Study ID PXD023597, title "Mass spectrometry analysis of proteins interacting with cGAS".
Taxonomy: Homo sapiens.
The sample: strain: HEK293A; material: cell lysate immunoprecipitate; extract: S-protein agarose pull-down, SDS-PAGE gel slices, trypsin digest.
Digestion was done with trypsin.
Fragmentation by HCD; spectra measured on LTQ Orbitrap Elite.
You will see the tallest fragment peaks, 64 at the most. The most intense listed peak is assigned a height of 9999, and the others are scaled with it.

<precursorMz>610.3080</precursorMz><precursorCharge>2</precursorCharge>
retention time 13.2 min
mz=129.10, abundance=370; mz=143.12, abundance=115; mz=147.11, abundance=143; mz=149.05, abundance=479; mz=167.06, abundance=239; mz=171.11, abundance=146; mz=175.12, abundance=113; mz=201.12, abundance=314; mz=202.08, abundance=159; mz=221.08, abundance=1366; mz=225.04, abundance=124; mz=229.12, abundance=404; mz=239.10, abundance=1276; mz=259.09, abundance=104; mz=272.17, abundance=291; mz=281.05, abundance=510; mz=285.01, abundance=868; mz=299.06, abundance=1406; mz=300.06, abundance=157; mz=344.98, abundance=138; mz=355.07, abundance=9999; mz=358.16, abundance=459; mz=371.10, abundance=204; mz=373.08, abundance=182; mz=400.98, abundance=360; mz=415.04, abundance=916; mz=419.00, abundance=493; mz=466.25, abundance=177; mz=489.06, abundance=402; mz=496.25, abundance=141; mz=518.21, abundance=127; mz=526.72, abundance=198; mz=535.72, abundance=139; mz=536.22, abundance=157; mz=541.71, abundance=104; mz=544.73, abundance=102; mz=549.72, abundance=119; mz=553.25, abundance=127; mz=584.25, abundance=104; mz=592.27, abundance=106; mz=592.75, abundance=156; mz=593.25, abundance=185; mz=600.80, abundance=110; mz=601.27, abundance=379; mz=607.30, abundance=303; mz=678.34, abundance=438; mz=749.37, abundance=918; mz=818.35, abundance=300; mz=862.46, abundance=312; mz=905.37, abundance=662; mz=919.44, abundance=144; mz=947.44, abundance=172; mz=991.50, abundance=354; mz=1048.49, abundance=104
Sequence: VEEIAASK[Carbamidomethyl]C[Carbamidomethyl]R
How sure: 0.40
Neutral mass: 1218.601 Da
Peak annotations: 175.12 -> y1; 201.12 -> a2; 229.12 -> b2; 358.16 -> b3; 496.25 -> y8^2+; 607.30 -> y4; 678.34 -> y5; 749.37 -> y6; 862.46 -> y7; 991.50 -> y8